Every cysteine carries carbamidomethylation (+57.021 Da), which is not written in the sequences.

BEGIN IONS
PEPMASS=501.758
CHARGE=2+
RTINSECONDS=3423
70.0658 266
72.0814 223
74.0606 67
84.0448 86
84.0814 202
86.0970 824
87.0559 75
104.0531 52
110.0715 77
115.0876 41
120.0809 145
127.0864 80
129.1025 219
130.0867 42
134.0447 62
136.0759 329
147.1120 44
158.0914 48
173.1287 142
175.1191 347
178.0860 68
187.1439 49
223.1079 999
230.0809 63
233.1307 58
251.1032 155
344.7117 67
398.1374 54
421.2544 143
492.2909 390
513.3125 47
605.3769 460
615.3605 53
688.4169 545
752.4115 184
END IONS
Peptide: SYM[Oxidation]LAFVR
How sure: 99%
Next best: -
Modifications: oxidation on M3
Calculated mass: 1001.5004 Da
Source protein: Vitellogenin domain-containing protein (DPMN_192633, A0A9D4BFA6)
Taxon: Dreissena polymorpha
Neutral mass: 1001.501 Da
Order not shown by the fragments: S1-Y2, F6-V7
What each peak is:
- 72.0814: imm. V
- 86.0970: imm. L/I
- 104.0531: imm. M
- 120.0809: imm. F
- 136.0759: imm. Y
- 158.0914: y1-NH3
- 175.1191: y1
- 223.1079: a2
- 251.1032: b2
- 398.1374: b3
- 421.2544: y3
- 492.2909: y4
- 605.3769: y5
- 688.4169: y6-CH4SO
- 752.4115: y6

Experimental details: Species of origin: Dreissena polymorpha. Peptides were produced with trypsin as the protease. MS instrument: Q Exactive HF.